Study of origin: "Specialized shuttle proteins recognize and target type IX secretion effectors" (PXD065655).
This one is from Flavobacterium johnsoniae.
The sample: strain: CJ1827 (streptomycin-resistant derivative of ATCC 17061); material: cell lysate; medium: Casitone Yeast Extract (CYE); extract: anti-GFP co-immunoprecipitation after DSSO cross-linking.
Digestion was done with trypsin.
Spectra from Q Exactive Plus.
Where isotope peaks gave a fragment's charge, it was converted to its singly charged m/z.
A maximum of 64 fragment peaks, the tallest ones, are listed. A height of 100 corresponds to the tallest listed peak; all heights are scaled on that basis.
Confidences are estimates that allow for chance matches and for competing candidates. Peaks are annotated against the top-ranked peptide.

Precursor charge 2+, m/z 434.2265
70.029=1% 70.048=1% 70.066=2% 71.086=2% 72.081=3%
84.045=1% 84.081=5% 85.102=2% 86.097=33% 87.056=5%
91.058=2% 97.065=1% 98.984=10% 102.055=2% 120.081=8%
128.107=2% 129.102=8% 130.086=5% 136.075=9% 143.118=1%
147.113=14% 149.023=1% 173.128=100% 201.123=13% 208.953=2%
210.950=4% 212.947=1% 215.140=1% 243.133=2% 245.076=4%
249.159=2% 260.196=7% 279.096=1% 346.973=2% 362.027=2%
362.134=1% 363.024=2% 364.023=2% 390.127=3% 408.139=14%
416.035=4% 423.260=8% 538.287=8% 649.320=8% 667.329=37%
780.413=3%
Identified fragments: 147.113 = y1, 260.196 = y2, 423.260 = y3, 538.287 = y4, 667.329 = y5, 780.413 = y6, 201.123 = b2, 129.102 = y1-H2O, 130.086 = y1-NH3, 649.320 = y5-H2O, 173.128 = a2, 215.140 = LE-CO internal, 243.133 = LE internal, 245.076 = ED internal, 279.096 = DY internal, 390.127 = EDY-H2O internal, 408.139 = EDY internal, 84.045 = imm(E-H2O), 84.081 = imm(K-NH3), 86.097 = imm(L/I), 102.055 = imm(E), 136.075 = imm(Y)
Possible peptides:
- SLEDYIK (firm, 99%)
Mods: none
Precursor error: -0.1 ppm
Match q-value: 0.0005
From protein: Tetratricopeptide repeat-containing protein (SAMN05444388_1117, A0A1M5T6F1)
Location: 325-331
Order not fixed by the main ion series: none